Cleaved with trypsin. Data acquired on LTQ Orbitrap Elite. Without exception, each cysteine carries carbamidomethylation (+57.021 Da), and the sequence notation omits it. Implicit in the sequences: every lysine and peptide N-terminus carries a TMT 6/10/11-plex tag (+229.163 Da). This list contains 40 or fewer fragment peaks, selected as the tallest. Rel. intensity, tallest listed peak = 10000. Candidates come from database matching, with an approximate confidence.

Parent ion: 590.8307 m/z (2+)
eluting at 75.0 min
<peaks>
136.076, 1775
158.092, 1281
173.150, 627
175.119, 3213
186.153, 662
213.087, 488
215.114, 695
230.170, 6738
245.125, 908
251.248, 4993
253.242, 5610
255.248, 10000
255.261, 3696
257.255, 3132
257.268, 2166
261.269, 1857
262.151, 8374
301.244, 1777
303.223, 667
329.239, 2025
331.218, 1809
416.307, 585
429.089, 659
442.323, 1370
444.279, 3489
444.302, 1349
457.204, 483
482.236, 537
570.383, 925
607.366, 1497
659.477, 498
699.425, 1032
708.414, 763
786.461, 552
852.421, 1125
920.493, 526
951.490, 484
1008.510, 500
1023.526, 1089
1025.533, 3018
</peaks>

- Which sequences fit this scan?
  VLQESYGR [99%]

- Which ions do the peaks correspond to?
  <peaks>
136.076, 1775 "immonium Y"
158.092, 1281 "y1-NH3+"
173.150, 627 "?"
175.119, 3213 "y1+"
186.153, 662 "?"
213.087, 488 "?"
215.114, 695 "y2-NH3+"
230.170, 6738 "cleaved tag"
245.125, 908 "?"
251.248, 4993 "?"
253.242, 5610 "?"
255.248, 10000 "?"
255.261, 3696 "?"
257.255, 3132 "?"
257.268, 2166 "?"
261.269, 1857 "?"
262.151, 8374 "?"
301.244, 1777 "a1+"
303.223, 667 "?"
329.239, 2025 "b1+"
331.218, 1809 "?"
416.307, 585 "?"
429.089, 659 "?"
442.323, 1370 "b2+"
444.279, 3489 "?"
444.302, 1349 "?"
457.204, 483 "?"
482.236, 537 "y4+"
570.383, 925 "b3+"
607.366, 1497 "?"
659.477, 498 "?"
699.425, 1032 "b4+"
708.414, 763 "?"
786.461, 552 "b5+"
852.421, 1125 "y7+"
920.493, 526 "?"
951.490, 484 "?"
1008.510, 500 "?"
1023.526, 1089 "?"
1025.533, 3018 "?"
</peaks>

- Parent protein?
  Dihydroxyacetone phosphate acyltransferase-like (A0A3Q2EI18), residues 300 to 307.

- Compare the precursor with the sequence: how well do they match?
  A theoretical m/z of 590.8298 puts the error at +1.5 ppm.